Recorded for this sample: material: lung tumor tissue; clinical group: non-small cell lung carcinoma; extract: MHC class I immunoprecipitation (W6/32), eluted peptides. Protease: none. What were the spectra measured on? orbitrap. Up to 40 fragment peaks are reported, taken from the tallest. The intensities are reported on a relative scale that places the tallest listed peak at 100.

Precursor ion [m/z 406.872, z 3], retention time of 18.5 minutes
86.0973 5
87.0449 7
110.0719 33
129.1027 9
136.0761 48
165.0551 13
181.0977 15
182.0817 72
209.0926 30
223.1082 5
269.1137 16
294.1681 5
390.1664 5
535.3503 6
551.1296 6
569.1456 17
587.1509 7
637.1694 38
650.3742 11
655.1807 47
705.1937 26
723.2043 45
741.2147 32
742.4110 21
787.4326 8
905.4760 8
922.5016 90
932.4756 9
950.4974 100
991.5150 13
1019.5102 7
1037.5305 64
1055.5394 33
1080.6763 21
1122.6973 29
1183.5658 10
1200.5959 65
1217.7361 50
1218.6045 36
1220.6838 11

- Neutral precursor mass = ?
  From (m/z − 1.00728) × 3 we get 1217.594 Da.

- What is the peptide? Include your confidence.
  HRIKDYHSY
Assignment confidence: 99%

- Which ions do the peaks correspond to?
  950.50 b7; 922.50 a7; 182.08 y1; 1037.53 b8; 136.08 imm(Y); 1218.60 precursor; 110.07 imm(H); 269.11 y2; 650.37 b5; 1019.51 b8-H2O; 535.35 b4; 86.10 imm(L/I); 294.17 b2